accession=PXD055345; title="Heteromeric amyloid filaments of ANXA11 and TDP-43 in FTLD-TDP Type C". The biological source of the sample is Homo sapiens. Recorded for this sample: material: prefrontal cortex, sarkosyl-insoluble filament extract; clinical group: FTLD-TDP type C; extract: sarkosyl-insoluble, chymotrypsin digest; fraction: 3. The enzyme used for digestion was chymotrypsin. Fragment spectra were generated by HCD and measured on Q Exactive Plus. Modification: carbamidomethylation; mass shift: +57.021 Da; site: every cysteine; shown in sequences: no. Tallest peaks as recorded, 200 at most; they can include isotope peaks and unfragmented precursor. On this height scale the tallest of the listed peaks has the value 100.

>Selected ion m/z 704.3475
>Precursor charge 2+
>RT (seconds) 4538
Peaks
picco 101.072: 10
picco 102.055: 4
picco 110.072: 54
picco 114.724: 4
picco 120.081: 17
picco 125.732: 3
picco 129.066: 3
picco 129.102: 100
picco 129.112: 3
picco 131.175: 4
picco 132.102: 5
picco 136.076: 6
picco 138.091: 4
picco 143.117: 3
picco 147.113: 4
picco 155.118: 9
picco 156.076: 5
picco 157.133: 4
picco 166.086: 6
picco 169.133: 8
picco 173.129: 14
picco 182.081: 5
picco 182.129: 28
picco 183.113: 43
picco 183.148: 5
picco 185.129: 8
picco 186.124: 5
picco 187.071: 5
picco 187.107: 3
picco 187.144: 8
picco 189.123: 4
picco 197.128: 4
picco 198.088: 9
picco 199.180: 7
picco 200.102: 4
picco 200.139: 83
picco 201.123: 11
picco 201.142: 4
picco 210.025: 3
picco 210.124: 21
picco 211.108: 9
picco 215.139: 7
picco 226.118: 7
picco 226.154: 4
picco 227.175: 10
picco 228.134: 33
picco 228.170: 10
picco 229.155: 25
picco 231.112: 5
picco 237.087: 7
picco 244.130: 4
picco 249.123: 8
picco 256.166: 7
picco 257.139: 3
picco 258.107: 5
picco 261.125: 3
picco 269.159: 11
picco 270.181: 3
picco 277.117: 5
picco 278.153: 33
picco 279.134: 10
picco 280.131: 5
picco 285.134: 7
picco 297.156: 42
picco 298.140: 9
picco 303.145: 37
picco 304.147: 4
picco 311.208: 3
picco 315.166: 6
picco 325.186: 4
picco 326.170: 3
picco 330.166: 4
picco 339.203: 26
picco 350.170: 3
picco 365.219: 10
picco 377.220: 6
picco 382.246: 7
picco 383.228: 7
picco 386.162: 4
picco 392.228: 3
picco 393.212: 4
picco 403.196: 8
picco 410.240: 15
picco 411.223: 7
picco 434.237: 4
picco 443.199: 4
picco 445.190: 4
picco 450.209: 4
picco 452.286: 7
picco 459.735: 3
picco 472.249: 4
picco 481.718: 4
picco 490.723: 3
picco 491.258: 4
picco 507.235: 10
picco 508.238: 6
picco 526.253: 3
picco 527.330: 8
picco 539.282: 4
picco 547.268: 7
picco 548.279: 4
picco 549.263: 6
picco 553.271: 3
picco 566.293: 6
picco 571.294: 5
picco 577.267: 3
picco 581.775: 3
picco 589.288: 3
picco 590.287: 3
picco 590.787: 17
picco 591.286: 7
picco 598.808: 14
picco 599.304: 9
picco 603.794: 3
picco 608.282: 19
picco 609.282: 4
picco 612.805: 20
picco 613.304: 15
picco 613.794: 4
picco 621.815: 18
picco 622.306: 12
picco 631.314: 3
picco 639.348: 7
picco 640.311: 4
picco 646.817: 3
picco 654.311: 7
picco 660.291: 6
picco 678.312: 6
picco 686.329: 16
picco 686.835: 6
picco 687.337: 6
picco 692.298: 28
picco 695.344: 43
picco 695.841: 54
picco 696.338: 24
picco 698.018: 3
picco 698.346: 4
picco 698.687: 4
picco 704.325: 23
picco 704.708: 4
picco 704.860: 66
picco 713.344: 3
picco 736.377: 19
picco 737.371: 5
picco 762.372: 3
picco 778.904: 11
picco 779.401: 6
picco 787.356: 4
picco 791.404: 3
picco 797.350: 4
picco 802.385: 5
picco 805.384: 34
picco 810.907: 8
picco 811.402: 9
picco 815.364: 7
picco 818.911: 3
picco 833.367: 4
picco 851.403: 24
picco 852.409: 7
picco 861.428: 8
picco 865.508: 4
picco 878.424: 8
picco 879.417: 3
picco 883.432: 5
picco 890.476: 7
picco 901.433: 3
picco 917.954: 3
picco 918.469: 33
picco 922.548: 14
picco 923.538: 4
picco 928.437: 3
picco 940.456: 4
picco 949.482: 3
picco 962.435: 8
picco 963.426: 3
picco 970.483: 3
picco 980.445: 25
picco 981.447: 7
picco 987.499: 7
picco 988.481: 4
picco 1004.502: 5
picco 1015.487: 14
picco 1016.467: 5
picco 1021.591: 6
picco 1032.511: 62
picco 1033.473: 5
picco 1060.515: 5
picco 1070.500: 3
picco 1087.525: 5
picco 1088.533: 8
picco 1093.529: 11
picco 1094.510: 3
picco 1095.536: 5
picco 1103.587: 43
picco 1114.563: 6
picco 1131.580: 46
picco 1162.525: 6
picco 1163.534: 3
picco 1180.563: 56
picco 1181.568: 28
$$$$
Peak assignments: 166.086 (y1 +F), 303.145 (y2 +H), 450.209 (y3 +F), 507.235 (y4 +G), 608.282 (y5 +T), 736.377 (y6 +K), 851.403 (y7 +D), 980.445 (y8 +Q[Deamidated]), 490.723 (y8(2+)), 1093.529 (y9 +L), 547.268 (y9(2+)), 1180.563 (y10 +S), 590.787 (y10(2+)), 228.134 (b2 +QV), 315.166 (b3 +S), 621.815 (b11(2+)), 285.134 (y2-H2O), 962.435 (y8-H2O), 963.426 (y8-NH3), 481.718 (y8-H2O(2+)), 581.775 (y10-H2O(2+)), 631.314 (y11-H2O(2+)), 210.124 (b2-H2O), 211.108 (b2-NH3), 297.156 (b3-H2O), 298.140 (b3-NH3), 410.240 (b4-H2O), 411.223 (b4-NH3), 539.282 (b5-H2O), 654.311 (b6-H2O), 1088.533 (b10-NH3), 612.805 (b11-H2O(2+)), 101.072 (a1), 200.139 (a2), 695.344 (precursor-H2O(2+)), 695.841 (precursor-NH3(2+)), 173.129 (internal SL-CO), 183.113 (internal SL-H2O), 187.107 (internal VS), 201.123 (internal SL), 244.130 (internal DK), 330.166 (internal SLQ[Deamidated]), 434.237 (internal KTGF), 445.190 (internal SLQ[Deamidated]D), 110.072 (immonium H), 120.081 (immonium F), 201.142 (a2 isotope), 304.147 (y2 isotope), 508.238 (y4 isotope), 591.286 (y10(2+) isotope), 609.282 (y5 isotope), 613.304 (b11-H2O(2+) isotope), 696.338 (precursor-NH3(2+) isotope), 852.409 (y7 isotope), 981.447 (y8 isotope), 1181.568 (y10 isotope)
Proposed sequence: QVSLQ[Deamidated]DKTGFHF [confident]
Modifications: deamidation on Q5; Chemical formula: C64H94N16O20; Calculated mass: 1406.6830 Da; Backbone bonds with an ion: 10 of 11; Observed mass: 1406.680 Da; Order taken from the database: Q1-V2